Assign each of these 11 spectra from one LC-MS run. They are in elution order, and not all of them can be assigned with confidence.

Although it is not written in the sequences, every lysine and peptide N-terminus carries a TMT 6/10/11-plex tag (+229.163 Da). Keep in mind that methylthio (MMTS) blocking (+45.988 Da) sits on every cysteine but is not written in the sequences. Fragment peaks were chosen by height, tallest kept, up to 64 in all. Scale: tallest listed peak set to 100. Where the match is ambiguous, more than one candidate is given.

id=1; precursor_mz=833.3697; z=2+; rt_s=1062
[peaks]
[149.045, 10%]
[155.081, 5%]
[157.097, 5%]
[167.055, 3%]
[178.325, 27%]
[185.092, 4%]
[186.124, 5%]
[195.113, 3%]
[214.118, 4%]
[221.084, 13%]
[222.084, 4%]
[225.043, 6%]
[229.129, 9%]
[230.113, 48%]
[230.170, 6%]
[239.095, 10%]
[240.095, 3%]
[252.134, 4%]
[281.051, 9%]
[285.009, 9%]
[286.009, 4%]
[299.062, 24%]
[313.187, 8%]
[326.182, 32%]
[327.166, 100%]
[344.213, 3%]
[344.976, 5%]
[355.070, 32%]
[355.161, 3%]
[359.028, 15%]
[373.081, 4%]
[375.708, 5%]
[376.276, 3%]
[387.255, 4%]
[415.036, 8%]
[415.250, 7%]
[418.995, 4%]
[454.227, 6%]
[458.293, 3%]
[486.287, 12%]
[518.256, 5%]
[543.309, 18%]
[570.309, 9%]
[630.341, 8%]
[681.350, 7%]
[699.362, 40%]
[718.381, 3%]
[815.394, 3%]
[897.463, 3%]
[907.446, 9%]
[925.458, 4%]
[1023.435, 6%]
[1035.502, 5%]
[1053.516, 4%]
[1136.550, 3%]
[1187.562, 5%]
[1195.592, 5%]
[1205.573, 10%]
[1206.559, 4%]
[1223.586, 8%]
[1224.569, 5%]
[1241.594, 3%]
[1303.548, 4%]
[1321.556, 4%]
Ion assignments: 230.113 y3+, 327.166 y4+, 344.213 b2+, 415.250 b3+, 486.287 b4+, 543.309 b5+, 630.341 b6+, 1023.435 b9+, 699.362 b7-H3PO4+, 925.458 b9-H3PO4+, 1053.516 b10-H3PO4+, 1241.594 b12-H3PO4+, 1321.556 b12-H2O+, 387.255 a3+, 458.293 a4+, 155.081 int PG, 157.097 int SP-CO, 185.092 int SP, 195.113 int PP, 252.134 int PPG, 355.161 int PEQ, 230.170 cleaved tag
Peptide matches:
#1 GGAAGSS(ph)PEQTSPPGG (98%)
Modifications: phosphorylation on S7
Molecular formula: C62[13C]4H106N18[15N]O29P

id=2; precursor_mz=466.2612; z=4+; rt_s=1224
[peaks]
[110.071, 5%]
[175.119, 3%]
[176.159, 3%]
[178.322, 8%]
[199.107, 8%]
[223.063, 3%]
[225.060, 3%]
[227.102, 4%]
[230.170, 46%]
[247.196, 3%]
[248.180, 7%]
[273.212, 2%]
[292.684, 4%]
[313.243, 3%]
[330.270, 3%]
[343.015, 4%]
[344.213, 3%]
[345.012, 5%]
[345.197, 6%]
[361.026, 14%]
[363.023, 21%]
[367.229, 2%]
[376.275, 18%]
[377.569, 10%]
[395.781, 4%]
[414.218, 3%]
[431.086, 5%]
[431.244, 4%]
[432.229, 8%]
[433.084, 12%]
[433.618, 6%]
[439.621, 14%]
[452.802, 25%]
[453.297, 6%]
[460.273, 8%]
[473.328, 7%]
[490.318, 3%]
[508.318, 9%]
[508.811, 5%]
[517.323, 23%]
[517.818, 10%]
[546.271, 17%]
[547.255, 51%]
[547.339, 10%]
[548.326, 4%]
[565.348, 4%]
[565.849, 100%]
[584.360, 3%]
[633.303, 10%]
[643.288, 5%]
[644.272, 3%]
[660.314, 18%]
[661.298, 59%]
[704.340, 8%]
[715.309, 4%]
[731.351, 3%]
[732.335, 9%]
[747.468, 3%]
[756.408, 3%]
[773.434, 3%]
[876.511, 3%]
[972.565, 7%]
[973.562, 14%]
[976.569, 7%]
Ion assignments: 376.275 y1+, 490.318 y2+, 547.339 y3+, 452.802 y4++, 517.323 y5++, 565.849 y6++, 377.569 y6+++, 345.197 b1+, 432.229 b2+, 547.255 b3+, 661.298 b4+, 732.335 b5+, 508.318 y5-H2O++, 508.811 y5-NH3++, 414.218 b2-H2O+, 643.288 b4-H2O+, 644.272 b4-NH3+, 715.309 b5-NH3+, 633.303 a4+, 704.340 a5+, 199.107 int PE-CO, 227.102 int PE, 584.360 int PEK, 230.170 cleaved tag
Peptide matches:
#1 N(deam)SDNAPEKGNK (75%)
#2 NSDN(deam)APEKGNK (25%)

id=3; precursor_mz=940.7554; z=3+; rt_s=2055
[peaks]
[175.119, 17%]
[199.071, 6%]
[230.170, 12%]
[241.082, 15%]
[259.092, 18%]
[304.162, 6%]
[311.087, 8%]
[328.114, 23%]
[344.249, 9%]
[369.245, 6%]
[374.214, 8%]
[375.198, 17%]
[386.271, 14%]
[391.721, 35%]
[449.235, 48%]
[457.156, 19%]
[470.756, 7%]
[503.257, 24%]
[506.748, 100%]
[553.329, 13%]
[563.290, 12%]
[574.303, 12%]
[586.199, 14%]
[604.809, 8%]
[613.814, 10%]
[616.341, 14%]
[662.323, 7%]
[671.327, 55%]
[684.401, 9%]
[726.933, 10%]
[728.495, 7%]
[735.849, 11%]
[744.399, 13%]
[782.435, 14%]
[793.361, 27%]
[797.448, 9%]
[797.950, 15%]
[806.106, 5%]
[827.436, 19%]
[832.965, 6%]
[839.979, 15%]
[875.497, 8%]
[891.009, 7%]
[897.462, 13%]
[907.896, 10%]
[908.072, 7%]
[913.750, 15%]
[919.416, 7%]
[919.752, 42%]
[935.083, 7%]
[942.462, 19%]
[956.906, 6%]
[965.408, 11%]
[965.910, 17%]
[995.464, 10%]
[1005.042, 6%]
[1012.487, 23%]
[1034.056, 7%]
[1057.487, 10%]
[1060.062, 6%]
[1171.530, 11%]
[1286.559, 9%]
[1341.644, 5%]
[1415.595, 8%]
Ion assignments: 175.119 y1+, 304.162 y2+, 375.198 y3+, 503.257 y4+, 616.341 y5+, 744.399 y6+, 386.271 b1+, 782.435 b5+, 391.721 b5++, 897.462 b6+, 449.235 b6++, 1012.487 b7+, 506.748 b7++, 563.290 b8++, 613.814 b9++, 1341.644 b10+, 671.327 b10++, 735.849 b11++, 793.361 b12++, 907.896 b14++, 965.408 b15++, 827.436 y7-CH4SO+, 942.462 y8-CH4SO+, 1057.487 y9-CH4SO+, 1171.530 y10-CH4SO+, 1286.559 y11-CH4SO+, 1415.595 y12-CH4SO+, 553.329 b3-NH3+, 995.464 b7-NH3+, 604.809 b9-H2O++, 662.323 b10-H2O++, 956.906 b15-NH3++, 919.416 prec-CH4SO+++, 935.083 prec-NH3+++, 328.114 int PDD, 230.170 cleaved tag, 965.910 b15++ iso1
Peptide matches:
#1 RPSPDDDLTDEDNDDM(ox)QLQAQ(deam)R (95%)
#2 RPSPDDDLTDEDNDDM(ox)QLQ(deam)AQR (5%)
Modifications: oxidation on M16 and deamidation on Q21
Molecular formula: C109[13C]4H179N32[15N]O49S

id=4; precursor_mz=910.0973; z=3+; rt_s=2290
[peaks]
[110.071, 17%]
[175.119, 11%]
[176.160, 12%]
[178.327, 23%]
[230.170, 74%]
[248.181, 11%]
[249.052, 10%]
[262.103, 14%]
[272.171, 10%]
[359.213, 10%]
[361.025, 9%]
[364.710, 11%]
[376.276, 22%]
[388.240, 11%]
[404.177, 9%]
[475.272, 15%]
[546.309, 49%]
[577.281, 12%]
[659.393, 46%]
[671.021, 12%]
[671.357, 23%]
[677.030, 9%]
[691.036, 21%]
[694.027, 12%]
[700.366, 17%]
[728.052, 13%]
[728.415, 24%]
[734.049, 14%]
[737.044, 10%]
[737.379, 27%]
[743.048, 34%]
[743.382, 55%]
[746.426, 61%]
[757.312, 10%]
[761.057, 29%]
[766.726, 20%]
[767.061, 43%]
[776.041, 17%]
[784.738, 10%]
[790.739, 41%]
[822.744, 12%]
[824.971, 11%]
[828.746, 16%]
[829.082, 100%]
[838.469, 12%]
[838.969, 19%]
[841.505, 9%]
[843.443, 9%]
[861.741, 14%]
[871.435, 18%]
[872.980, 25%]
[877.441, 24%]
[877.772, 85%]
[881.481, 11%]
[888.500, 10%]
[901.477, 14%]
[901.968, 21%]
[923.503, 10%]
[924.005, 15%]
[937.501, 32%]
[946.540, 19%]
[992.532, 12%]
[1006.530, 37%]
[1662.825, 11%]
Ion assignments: 262.103 y2+, 404.177 y4+, 757.312 y7+, 388.240 b2+, 475.272 b3+, 546.309 b4+, 659.393 b5+, 746.426 b6+, 946.540 b8+, 838.469 b13++, 728.415 b6-H2O+, 841.505 b7-H2O+, 872.980 b14-H3PO4++, 937.501 b15-H3PO4++, 877.441 prec-H3PO4+++, 110.071 H immonium, 230.170 cleaved tag, 838.969 b13++ iso1
Peptide matches:
#1 SASALSISGGEEKS(ph)EHSEAADQ (95%)
Modifications: phosphorylation on S14
Molecular formula: C103[13C]8H181N28[15N]2O47P

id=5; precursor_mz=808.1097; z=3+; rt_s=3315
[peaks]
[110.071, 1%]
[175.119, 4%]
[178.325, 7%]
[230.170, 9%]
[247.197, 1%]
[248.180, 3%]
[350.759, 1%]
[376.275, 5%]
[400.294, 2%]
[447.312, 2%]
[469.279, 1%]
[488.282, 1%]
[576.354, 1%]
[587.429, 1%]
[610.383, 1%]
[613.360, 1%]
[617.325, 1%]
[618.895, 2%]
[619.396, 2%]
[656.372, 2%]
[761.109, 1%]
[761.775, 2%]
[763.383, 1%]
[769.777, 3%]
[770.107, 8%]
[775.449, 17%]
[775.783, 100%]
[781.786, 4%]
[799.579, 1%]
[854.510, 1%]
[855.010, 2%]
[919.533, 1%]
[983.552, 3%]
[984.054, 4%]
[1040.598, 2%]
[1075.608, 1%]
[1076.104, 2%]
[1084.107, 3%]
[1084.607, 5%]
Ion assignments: 175.119 y1+, 488.282 y4+, 617.325 y5+, 587.429 b1+, 350.759 b2++, 799.579 b3+, 400.294 b3++, 763.383 y13-H3PO4++, 618.895 b7-H2O++, 854.510 b11-H3PO4++, 983.552 b13-H3PO4++, 1075.608 b15-H3PO4++, 775.449 prec-H3PO4+++, 230.170 cleaved tag, 619.396 b7-H2O++ iso1, 855.010 b11-H3PO4++ iso1, 984.054 b13-H3PO4++ iso1, 1076.104 b15-H3PO4++ iso1
Peptide matches:
#1 KLVPSRDQT(ph)LQ(deam)EELAR (40%)
#2 KLVPSRDQ(deam)T(ph)LQEELAR (35%)

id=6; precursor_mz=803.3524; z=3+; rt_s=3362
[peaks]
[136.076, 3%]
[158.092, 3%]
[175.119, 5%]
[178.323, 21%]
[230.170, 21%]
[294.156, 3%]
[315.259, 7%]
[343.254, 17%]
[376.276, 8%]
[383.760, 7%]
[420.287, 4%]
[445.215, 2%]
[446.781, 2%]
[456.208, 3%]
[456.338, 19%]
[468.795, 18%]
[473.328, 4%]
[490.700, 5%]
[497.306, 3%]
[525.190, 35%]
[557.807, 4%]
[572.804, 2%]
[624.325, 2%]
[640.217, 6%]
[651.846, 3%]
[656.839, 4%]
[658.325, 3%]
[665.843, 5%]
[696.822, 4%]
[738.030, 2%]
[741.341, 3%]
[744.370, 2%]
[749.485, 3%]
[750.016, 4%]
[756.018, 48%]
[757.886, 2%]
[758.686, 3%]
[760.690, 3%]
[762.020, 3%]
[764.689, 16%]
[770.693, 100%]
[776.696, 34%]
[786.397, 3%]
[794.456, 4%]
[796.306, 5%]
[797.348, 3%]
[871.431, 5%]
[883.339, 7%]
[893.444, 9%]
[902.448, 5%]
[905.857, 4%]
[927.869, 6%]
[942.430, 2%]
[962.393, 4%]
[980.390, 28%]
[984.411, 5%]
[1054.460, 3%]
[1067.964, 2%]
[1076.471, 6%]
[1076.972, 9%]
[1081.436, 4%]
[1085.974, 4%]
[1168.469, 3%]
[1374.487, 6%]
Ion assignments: 175.119 y1+, 525.190 y5+, 640.217 y6+, 796.306 y8+, 883.339 y9+, 980.390 y10+, 490.700 y10++, 1081.436 y11+, 1168.469 y12+, 1374.487 y14+, 343.254 b1+, 456.338 b2+, 383.760 b5++, 942.430 b16++, 158.092 y1-NH3+, 927.869 y19-H3PO4++, 984.411 y20-H3PO4++, 749.485 b5-NH3+, 468.795 b7-H3PO4++, 497.306 b8-H3PO4++, 665.843 b11-H3PO4++, 757.886 b13-H3PO4++, 786.397 b14-H3PO4++, 893.444 b16-H3PO4++, 315.259 a1+, 770.693 prec-H3PO4+++, 797.348 prec-H2O+++, 456.208 int PSGVD, 230.170 cleaved tag
Peptide matches:
#1 IIPGRTS(ph)GCSTPSGVDCGSGR (80%)
#2 IIPGRT(ph)SGCSTPSGVDCGSGR (20%)

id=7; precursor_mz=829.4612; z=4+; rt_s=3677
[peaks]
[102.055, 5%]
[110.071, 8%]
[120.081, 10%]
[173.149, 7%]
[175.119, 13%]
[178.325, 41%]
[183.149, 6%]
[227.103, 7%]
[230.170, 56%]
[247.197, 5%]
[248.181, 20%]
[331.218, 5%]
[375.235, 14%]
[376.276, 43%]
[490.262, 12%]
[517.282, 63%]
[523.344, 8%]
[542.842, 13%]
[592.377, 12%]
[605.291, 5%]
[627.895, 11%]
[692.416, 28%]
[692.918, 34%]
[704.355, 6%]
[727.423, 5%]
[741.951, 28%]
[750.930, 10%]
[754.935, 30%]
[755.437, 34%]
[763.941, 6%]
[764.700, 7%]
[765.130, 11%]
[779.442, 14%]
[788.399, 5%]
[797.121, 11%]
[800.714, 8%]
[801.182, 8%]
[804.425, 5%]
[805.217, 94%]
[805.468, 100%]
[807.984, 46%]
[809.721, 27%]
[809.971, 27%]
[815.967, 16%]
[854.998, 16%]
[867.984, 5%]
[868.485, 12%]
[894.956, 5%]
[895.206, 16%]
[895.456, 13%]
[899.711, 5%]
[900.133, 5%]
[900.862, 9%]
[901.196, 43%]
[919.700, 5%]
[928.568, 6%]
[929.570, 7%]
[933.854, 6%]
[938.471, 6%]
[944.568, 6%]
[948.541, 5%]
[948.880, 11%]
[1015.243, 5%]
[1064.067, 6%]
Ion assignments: 175.119 y1+, 375.235 y3+, 490.262 y4+, 605.291 y5+, 704.355 y6+, 331.218 b1+, 517.282 b3+, 727.423 b5+, 542.842 b6++, 592.377 b7++, 627.895 b8++, 692.416 b9++, 741.951 b10++, 854.998 b12++, 754.935 y12-H3PO4++, 867.984 y14-H3PO4++, 102.055 E immonium, 230.170 cleaved tag, 692.918 b9++ iso1, 755.437 y12-H3PO4++ iso1
Peptide matches:
#1 TADPIKVAEVPQ(deam)PPGKIT(ph)VDDVTR (80%)
#2 TADPIKVAEVPQPPGKIT(ph)VDDVTR selected as M+1 (5%)

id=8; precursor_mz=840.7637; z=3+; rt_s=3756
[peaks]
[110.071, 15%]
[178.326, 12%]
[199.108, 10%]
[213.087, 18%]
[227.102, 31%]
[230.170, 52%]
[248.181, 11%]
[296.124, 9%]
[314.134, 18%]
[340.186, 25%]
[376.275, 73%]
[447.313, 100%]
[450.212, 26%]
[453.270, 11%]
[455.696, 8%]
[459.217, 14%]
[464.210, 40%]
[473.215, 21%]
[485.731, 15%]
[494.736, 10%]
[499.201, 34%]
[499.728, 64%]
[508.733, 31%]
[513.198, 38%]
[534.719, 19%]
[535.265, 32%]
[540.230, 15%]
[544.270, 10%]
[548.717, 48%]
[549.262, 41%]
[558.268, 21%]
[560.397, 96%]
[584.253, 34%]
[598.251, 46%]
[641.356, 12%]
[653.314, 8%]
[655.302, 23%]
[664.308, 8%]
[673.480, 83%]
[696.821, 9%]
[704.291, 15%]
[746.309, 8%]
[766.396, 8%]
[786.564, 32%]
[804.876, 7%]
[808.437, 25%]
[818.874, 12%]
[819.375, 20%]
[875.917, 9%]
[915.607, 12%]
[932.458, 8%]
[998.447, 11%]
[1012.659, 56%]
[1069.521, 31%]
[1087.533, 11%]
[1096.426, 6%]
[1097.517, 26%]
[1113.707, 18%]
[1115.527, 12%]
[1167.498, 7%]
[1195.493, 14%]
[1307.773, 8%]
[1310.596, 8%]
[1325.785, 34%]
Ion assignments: 376.275 y1+, 447.313 y2+, 560.397 y3+, 673.480 y4+, 786.564 y5+, 513.198 b6++, 1096.426 b7+, 548.717 b7++, 1195.493 b8+, 598.251 b8++, 704.291 b10++, 1307.773 y10-NH3+, 641.356 b4-H3PO4+, 464.210 b6-H3PO4++, 998.447 b7-H3PO4+, 499.728 b7-H3PO4++, 1097.517 b8-H3PO4+, 549.262 b8-H3PO4++, 655.302 b10-H3PO4++, 1167.498 a8+, 199.108 int TP, 213.087 int PD, 296.124 int PDT-H2O, 314.134 int PDT, 110.071 H immonium, 230.170 cleaved tag
Peptide matches:
#1 ERGS(ph)CHAVPDTPQILLAK selected as M+1 (95%)
Modifications: phosphorylation on S4
Molecular formula: C100[13C]8H182N27[15N]2O33PS2

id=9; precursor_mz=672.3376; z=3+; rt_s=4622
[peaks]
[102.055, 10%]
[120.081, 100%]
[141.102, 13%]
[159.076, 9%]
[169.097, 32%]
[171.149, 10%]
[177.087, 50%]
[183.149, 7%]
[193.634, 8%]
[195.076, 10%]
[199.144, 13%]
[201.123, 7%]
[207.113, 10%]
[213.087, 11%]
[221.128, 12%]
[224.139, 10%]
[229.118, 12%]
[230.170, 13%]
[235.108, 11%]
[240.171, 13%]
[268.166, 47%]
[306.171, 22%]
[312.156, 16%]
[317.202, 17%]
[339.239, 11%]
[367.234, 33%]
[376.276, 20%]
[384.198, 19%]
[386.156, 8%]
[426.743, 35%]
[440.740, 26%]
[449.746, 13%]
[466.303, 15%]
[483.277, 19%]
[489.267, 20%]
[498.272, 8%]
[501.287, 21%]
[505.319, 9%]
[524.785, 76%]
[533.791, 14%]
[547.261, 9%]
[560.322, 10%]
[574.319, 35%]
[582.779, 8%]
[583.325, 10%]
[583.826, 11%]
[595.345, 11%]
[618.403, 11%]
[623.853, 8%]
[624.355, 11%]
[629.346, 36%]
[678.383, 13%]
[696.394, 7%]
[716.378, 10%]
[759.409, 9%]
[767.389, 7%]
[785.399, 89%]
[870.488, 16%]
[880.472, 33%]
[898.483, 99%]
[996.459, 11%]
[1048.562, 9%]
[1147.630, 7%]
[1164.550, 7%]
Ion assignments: 177.087 y2+, 317.202 b1+, 501.287 b3+, 629.346 b4+, 716.378 b5+, 996.459 b7+, 1164.550 b9+, 159.076 y2-H2O+, 483.277 b3-H2O+, 785.399 b6-H3PO4+, 898.483 b7-H3PO4+, 268.166 int PAV, 367.234 int PAVV, 466.303 int PAVVV, 595.345 int PAVVVE, 102.055 E immonium, 120.081 F immonium, 230.170 cleaved tag
Peptide matches:
#1 SPSQSS(ph)LPAVVVETFSA (98%)
Modifications: phosphorylation on S6
Molecular formula: C83[13C]4H141N19[15N]O32P

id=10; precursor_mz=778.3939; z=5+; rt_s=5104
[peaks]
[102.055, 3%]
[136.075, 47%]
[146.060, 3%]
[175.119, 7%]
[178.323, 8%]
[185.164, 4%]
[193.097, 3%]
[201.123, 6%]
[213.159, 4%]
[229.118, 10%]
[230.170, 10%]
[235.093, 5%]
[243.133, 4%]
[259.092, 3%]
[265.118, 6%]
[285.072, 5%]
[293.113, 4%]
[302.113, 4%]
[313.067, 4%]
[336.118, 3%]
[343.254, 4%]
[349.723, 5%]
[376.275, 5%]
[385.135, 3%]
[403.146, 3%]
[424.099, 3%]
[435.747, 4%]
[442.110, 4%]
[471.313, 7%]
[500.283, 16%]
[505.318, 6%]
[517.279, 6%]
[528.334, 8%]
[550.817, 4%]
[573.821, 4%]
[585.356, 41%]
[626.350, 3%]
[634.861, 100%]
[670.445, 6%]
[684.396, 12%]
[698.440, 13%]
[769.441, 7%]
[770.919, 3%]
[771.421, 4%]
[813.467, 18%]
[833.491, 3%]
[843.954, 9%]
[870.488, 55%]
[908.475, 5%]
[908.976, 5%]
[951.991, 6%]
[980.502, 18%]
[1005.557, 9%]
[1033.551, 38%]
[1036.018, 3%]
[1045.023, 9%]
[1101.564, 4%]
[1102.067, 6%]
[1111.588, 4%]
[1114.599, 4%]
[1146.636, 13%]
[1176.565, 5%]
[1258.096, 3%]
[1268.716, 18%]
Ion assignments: 175.119 y1+, 500.283 y4+, 550.817 y7++, 1268.716 y9+, 634.861 y9++, 684.396 y10++, 843.954 y12++, 908.475 y13++, 951.991 y14++, 980.502 y15++, 1045.023 y16++, 1101.564 y17++, 343.254 b1+, 471.313 b3+, 528.334 b4+, 585.356 b5+, 698.440 b6+, 813.467 b7+, 870.488 b8+, 1033.551 b9+, 1146.636 b10+, 626.350 y9-NH3++, 770.919 y11-NH3++, 1036.018 y16-H2O++, 670.445 a6+, 1005.557 a9+, 185.164 int LV-CO, 201.123 int ID-CO, 213.159 int LV, 229.118 int ID, 243.133 int LE, 259.092 int EE, 265.118 int EY-CO, 285.072 int YC-CO, 293.113 int EY, 313.067 int YC, 336.118 int DGY, 403.146 int EGSE, 424.099 int EYC-H2O, 442.110 int EYC, 769.441 int PANKE, 102.055 E immonium, 136.075 Y immonium, 230.170 cleaved tag, 771.421 y11-NH3++ iso1, 908.976 y13++ iso1, 1102.067 y17++ iso1
Peptide matches:
#1 IGAGGIDGYLVEYCLEGSEEW(kyn)VPANKEPVER (85%)
Modifications: oxidation to kynurenine on W21
Molecular formula: C166[13C]8H269N39[15N]2O55S2

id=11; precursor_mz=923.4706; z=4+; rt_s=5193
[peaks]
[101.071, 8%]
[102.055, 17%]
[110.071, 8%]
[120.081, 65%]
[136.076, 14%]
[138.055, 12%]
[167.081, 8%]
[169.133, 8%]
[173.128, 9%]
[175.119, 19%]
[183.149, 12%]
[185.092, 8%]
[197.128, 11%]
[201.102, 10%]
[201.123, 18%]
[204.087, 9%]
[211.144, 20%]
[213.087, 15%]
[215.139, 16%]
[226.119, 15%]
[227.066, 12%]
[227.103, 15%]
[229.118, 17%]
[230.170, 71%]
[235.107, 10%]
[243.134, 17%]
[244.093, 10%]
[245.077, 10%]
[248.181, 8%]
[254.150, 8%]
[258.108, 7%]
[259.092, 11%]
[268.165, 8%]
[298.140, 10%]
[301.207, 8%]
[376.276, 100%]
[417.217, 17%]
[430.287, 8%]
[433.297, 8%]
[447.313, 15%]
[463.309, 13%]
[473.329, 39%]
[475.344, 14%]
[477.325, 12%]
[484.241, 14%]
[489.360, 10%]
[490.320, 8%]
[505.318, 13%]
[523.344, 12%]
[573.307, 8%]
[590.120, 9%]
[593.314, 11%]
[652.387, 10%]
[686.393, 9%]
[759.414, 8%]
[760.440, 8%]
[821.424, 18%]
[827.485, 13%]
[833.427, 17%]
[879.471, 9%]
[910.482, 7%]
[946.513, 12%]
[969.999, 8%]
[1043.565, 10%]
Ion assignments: 376.276 y1+, 463.309 y2+, 760.440 y5+, 573.307 b3+, 686.393 b4+, 833.427 b5+, 946.513 b6+, 430.287 a2+, 298.140 int PEA, 484.241 int PLASD, 102.055 E immonium, 120.081 F immonium, 230.170 cleaved tag
Peptide matches:
#1 DLDLM(ox)LLDDSLLPLASDPLFSTMS(ph)PEASK selected as M+2 (40%)
#2 DLDLM(ox)LLDDS(ph)LLPLASDPLFSTMSPEASK selected as M+2 (25%)
#3 DLDLM(ox)LLDDSLLPLASDPLFS(ph)TMSPEASK selected as M+2 (10%)
#4 DLDLM(ox)LLDDSLLPLAS(ph)DPLFSTMSPEASK selected as M+2 (10%)

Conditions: The sample under study is from Mus musculus. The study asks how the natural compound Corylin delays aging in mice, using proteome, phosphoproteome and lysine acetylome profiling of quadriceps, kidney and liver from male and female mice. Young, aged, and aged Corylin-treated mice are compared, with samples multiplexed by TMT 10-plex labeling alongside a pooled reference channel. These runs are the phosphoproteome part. Recorded for this sample: strain: C57BL/6J; material: quadriceps muscle; extract: TiO2 phosphopeptide enrichment (acetyl-lysine flow-through); sex: male; mixed groups: young, aged, aged + Corylin, pooled reference. The digestion used trypsin. The mass spectrometer used for acquisition was Orbitrap Fusion Lumos.